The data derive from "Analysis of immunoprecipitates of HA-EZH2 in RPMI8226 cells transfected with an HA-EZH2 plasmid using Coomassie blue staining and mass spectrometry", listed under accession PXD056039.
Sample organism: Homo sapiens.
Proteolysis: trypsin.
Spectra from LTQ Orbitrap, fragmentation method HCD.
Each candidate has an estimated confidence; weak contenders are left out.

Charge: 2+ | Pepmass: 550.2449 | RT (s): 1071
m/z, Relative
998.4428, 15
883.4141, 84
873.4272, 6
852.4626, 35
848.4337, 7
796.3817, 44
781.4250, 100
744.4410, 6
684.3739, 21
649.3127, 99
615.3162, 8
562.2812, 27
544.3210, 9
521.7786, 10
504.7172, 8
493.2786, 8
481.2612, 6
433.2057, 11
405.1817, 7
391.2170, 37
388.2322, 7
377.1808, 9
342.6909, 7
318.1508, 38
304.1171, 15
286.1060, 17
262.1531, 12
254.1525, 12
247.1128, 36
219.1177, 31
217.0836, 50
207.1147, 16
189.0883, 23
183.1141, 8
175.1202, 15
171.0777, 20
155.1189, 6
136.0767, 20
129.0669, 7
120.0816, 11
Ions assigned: F immonium = 120.0816; y1 = 175.1202; a2 = 189.0883; b2 = 217.0836; b3-H2O = 286.1060; b3 = 304.1171; y3 = 388.2322; y7-H2O²⁺ = 433.2057; y4 = 562.2812; y5 = 649.3127; y6 = 796.3817; y7 = 883.4141; y8 = 998.4428
Peptide call: TDSFSC(+71.04)NVR [90%]
Mods: propionamide on C6
Monoisotopic mass: 1098.4764 Da
Precursor mass error: -1.1 ppm
Matched intensity: 46%
Bond coverage: 7 of 8
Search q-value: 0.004
Precursor neutral mass: 1098.475 Da
Residues the ladder does not order: N7-V8